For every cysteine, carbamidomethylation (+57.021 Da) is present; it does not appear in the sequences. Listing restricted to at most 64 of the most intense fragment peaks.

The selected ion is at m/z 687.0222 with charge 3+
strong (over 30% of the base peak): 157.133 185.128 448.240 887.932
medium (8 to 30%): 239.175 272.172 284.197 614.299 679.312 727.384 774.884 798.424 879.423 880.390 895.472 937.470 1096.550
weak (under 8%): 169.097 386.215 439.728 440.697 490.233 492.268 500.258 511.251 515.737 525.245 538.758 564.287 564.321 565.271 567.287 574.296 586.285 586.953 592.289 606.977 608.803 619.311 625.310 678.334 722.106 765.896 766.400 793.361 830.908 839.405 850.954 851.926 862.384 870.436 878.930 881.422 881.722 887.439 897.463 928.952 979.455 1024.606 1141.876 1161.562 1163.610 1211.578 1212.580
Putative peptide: IALLEEENSR[+6.0201]PHTNETSL - tentative, 45%
Measured neutral mass: 2058.045 Da
Peak labels:
| m/z | ion |
|---|---|
| 157.133 | a2 |
| 185.128 | b2 |
| 574.296 | y10 2+ |
| 798.424 | b7 |
| 870.436 | b15 2+ |
| 881.422 | y15 2+ |
| 928.952 | y16-H2O 2+ |

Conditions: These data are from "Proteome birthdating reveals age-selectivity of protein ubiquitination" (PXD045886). Material from Homo sapiens was analysed. The sample: treatment: vehicle (DMSO). Peptides were generated by digestion with trypsin. Setup: Orbitrap Fusion Lumos, HCD.